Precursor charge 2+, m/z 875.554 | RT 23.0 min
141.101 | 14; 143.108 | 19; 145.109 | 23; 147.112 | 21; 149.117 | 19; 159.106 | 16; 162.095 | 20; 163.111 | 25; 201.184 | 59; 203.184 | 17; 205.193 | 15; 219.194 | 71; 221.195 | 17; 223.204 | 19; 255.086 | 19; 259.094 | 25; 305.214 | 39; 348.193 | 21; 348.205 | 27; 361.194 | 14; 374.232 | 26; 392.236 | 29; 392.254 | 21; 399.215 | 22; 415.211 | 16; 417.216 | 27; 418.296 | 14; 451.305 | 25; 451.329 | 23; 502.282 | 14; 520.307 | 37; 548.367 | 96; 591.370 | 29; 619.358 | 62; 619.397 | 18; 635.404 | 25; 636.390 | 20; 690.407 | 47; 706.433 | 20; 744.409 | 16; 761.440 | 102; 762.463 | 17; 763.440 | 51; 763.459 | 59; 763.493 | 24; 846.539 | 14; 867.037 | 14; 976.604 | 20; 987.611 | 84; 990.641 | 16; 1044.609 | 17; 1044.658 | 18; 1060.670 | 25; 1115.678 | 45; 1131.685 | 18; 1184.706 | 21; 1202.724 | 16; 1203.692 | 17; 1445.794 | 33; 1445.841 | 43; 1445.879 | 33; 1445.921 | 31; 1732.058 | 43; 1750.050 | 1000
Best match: (itraq8)-SQVAALIGASPK(itraq8) (high)
PTMs: an iTRAQ 8-plex tag on the N-terminus and an iTRAQ 8-plex tag on K12
Chemical formula: C64[13C]14H136N20[15N]2O22
Monoisotopic mass: 1749.0610 Da
Bond coverage: 8 of 11
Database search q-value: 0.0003
From protein: Aminotransferase class V domain-containing protein (Ahy_B05g079754, A0A444ZAT5)
Position in protein: 108-119
Species: Arachis hypogaea
Observed mass: 1749.093 Da
Stretches of unproven order: S1-Q2, P11-K12
Peak identities:
tag ion	305.214
b2	520.307
y2	548.367
a3	591.370
y3	635.404
b4	690.407
y4	706.433
b5-NH3	744.409
b5	761.440
y5	763.459
prec-NH3 2+	867.037
b7	987.611
y8	1060.670
b9	1115.678
y9	1131.685
b10-H2O	1184.706
b10	1202.724

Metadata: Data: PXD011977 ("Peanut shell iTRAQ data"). This sample is of Arachis hypogaea origin. Recorded for this sample: run type: fraction series; material: shell; extract: high-pH reversed-phase peptide fraction; itraq channels: mixed treatment conditions. Peptides were generated by digestion with trypsin. MS instrument: TripleTOF 5600.